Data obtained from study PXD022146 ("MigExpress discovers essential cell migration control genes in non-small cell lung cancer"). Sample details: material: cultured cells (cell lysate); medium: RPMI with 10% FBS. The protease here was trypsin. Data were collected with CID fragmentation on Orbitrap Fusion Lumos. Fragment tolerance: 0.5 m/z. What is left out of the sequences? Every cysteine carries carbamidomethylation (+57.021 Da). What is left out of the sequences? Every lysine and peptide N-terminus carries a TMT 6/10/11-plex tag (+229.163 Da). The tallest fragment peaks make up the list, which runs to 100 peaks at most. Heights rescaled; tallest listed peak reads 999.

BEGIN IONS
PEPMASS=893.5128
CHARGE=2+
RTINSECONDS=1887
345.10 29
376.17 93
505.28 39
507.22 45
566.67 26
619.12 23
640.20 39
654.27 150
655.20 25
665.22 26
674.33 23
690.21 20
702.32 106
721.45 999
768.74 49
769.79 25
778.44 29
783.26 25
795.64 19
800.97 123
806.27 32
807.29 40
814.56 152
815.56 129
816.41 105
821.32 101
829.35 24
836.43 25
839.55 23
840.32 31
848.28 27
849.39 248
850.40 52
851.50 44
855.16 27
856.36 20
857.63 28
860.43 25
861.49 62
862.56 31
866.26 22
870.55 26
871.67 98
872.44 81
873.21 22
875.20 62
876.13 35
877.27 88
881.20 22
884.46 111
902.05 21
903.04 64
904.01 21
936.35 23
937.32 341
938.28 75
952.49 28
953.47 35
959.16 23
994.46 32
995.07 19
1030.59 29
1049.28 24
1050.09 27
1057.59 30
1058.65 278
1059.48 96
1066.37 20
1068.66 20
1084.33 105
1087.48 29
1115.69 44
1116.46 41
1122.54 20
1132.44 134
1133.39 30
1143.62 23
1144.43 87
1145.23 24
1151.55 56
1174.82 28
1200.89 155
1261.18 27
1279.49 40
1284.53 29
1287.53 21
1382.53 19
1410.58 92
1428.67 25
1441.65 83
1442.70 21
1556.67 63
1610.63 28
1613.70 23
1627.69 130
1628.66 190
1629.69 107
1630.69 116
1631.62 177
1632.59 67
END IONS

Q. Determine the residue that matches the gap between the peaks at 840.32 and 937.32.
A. Gap of 97.00 observed, consistent with residue mass 97.05 for proline (P).

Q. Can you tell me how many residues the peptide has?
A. It has 9 residues.

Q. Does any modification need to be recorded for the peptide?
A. Modifications to report: none.

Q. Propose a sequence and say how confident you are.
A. DKFPGEFMK (confident)

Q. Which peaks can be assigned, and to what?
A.
345.10 → b1
376.17 → y1
507.22 → y2
654.27 → y3
655.20 → y3 isotope
674.33 → a2
702.32 → b2
721.45 → y8²⁺
783.26 → y4
821.32 → a3
840.32 → y5
849.39 → b3
850.40 → b3 isotope
884.46 → precursor-H2O²⁺
937.32 → y6
938.28 → y6 isotope
1066.37 → y7-H2O
1084.33 → y7
1132.44 → b6
1133.39 → b6 isotope
1279.49 → b7
1410.58 → b8
1441.65 → y8
1442.70 → y8 isotope

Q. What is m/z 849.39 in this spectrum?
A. m/z 849.39 is b3: the first 3 residues (DKF), charge 1+.